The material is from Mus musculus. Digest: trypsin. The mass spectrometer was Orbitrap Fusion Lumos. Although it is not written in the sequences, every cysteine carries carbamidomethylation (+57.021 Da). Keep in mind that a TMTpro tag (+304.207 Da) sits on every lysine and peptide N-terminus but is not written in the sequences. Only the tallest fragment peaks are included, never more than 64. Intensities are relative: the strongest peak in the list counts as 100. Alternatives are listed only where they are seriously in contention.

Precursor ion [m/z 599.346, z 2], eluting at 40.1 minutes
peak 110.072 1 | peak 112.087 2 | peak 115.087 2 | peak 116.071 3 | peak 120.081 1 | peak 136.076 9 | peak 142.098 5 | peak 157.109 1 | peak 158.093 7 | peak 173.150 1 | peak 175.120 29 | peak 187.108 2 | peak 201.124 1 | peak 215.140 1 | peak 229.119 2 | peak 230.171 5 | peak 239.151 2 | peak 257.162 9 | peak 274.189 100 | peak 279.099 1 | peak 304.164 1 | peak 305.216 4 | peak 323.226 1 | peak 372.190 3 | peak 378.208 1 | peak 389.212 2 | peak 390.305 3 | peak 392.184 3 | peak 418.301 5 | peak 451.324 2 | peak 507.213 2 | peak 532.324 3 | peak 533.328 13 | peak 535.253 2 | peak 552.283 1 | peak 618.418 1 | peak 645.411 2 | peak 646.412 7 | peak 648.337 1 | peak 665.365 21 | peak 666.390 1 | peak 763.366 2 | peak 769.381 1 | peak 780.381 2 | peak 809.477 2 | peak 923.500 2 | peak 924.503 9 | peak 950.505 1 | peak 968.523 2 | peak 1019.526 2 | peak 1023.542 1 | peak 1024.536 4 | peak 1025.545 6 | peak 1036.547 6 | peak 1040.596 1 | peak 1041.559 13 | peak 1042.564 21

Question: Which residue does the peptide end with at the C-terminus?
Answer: R = arginine.

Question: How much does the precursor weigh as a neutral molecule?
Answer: 1196.677 Da = 2 × (m/z − 1.00728).

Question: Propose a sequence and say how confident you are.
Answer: IDLYDVR
Certainty: 99%

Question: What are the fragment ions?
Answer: y_1 (175.120) | y_2 (274.189) | y_3 (389.212) | y_4 (552.283) | y_5 (665.365) | b_1 (418.301) | b_2 (533.328) | b_3 (646.412) | b_4 (809.477) | b_5 (924.503) | y_1-H2O (157.109) | y_1-NH3 (158.093) | y_2-NH3 (257.162) | y_3-NH3 (372.190) | y_4-NH3 (535.253) | y_5-NH3 (648.337) | y_6-NH3 (763.366) | a_1 (390.305) | a_3 (618.418) | DL-CO internal (201.124) | DL internal (229.119) | YD internal (279.099) | DLY internal (392.184) | DLYD internal (507.213) | immonium R-NH3 (112.087) | immonium Y (136.076) | tag ion (305.216)

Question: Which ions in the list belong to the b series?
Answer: b1, b2, b3, b4 and b5.

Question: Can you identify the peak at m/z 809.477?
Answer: m/z 809.477, ion b_4, the first 4 residues (IDLY), charge 1+.